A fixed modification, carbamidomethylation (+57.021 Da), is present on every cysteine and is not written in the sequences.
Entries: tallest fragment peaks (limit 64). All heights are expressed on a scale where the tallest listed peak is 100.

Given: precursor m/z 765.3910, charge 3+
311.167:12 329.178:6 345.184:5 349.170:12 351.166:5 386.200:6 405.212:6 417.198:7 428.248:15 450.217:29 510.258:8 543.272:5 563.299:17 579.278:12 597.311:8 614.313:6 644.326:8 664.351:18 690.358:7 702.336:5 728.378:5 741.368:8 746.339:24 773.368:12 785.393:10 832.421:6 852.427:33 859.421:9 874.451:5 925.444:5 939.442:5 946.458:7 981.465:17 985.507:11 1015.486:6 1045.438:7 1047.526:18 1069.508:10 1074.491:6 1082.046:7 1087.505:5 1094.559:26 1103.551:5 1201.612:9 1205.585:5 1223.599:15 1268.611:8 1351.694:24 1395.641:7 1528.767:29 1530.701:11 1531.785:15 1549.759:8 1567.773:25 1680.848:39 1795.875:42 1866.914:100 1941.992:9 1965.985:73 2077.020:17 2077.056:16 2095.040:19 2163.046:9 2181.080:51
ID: LSQVADISEKELESTTLTSDK
Confidence: 0.99
Next best: nothing close
Mods: none; Chemical formula: C96H164N24O40; Theoretical neutral mass: 2293.1537 Da; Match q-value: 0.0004; Organism: Mus musculus; Order taken from the database: S8-E9, S14-T15, S19-K21
Peak labels:
y17	1866.91
y18	1965.99
y20	2181.08
y16	1795.88
y15	1680.85
y8	852.43
y4	450.22
y10	1094.56
y14	1567.77
y12	1351.69
y19^2	1047.53
y6	664.35
y19-NH3	2077.02
y5	563.30
y9	981.47
y11	1223.60
b4	428.25
y3	349.17
b3-H2O	311.17
y20-H2O	2163.05
y14-H2O	1549.76
y20-H2O^2	1082.05
int LTSD	417.20
b3	329.18
y15-NH3^2	832.42
b6	614.31
int SQVA	386.20
y11-H2O	1205.59

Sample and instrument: The material is from Mus musculus. Recorded for this sample: material: sperm from caudal epididymis; time: 8 weeks old; multiplexed genotypes: Tmem232 knockout and wild type. The protein sample was treated with trypsin for digestion. Tandem mass spectra were obtained on timsTOF Pro. Where isotope peaks gave a fragment's charge, it was converted to its singly charged m/z.